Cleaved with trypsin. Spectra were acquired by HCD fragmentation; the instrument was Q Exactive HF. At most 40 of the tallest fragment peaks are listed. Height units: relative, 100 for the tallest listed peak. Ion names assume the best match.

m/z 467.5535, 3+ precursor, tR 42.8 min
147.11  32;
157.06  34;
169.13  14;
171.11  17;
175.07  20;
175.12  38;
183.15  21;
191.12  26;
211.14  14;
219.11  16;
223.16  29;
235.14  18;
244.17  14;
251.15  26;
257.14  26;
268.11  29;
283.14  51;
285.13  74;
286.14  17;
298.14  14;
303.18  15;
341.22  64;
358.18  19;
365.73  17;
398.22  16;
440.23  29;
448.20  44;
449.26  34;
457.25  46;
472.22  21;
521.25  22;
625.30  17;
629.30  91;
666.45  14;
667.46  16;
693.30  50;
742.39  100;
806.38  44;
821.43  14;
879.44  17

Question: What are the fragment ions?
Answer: 175.12 is y1 | 303.18 is y2 | 521.25 is y4 | 693.30 is y6 | 806.38 is y7 | 298.14 is b4++ | 457.25 is y4-CH4SO | 629.30 is y6-CH4SO | 742.39 is y7-CH4SO | 283.14 is a2 | 286.14 is internal LGD | 398.22 is internal FHL | 448.20 is internal YFH

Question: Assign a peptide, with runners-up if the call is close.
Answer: FYFHLGDAM(+15.99)QR (99%)

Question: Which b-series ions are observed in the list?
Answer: b4.

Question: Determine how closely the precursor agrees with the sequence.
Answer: From the calculated m/z, 467.5520, an error of +3.1 ppm follows.

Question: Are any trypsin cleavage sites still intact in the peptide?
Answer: No missed cleavages.